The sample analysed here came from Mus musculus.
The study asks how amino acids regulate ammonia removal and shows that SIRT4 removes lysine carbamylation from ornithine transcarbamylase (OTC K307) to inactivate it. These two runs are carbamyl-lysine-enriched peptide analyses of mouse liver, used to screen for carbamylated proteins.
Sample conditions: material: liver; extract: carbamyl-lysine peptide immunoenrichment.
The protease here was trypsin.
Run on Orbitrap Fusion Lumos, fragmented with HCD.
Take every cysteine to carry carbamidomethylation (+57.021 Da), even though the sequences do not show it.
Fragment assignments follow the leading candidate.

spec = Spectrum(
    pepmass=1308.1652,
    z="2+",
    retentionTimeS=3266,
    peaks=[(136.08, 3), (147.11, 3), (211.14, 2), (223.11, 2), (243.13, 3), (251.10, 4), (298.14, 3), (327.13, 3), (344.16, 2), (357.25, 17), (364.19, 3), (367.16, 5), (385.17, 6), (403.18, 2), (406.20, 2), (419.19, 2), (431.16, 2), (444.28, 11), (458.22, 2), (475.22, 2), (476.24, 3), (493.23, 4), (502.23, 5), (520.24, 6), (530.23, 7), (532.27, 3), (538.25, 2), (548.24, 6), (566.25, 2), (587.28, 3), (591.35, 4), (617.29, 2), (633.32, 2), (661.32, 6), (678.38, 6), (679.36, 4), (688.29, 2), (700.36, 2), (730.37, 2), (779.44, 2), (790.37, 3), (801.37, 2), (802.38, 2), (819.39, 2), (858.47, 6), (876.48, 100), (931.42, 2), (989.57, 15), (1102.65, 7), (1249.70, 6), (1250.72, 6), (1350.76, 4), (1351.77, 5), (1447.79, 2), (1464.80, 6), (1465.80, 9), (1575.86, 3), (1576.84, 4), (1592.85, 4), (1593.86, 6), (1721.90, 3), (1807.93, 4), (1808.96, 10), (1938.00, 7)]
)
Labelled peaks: y1+ +K (147.11) | y3+ +PL (357.25) | y4+ +S (444.28) | y5+ +F (591.35) | y6+ +S (678.38) | y7+ +T (779.44) | y8+ +P (876.48) | y9+ +I (989.57) | y10+ +L (1102.65) | y11+ +F (1249.70) | y12+ +T (1350.76) | y13+ +N (1464.80) | y14+ +Q (1592.85) | y16+ +SQ (1807.93) | b4+ (403.18) | b5+ +Y (566.25) | y8-H2O+ (858.47) | y13-NH3+ (1447.79) | y14-NH3+ (1575.86) | b3-H2O+ (298.14) | b4-H2O+ (385.17) | b5-H2O+ (548.24) | b6-H2O+ (661.32) | b7-H2O+ (790.37) | a5+ (538.25) | internal IP (211.14) | internal SY-CO (223.11) | internal SY (251.10) | internal SQQ (344.16) | internal SYL (364.19) | internal YLE (406.20) | internal SFSP (419.19) | internal SYLE (493.23) | internal PTSFS (520.24) | internal PTSFSP (617.29) | imm(Y) (136.08) | y12+ isotope (1351.77) | y13+ isotope (1465.80) | y14+ isotope (1593.86)
Top hit: ESVSYLESQQNTFLIPTSFSPLK, 99%
Elemental formula: C119H183N27O39
Calculated mass: 2614.3166 Da
Matched intensity: 76%
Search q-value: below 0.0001
Taxon: Mus musculus
Observed mass: 2614.316 Da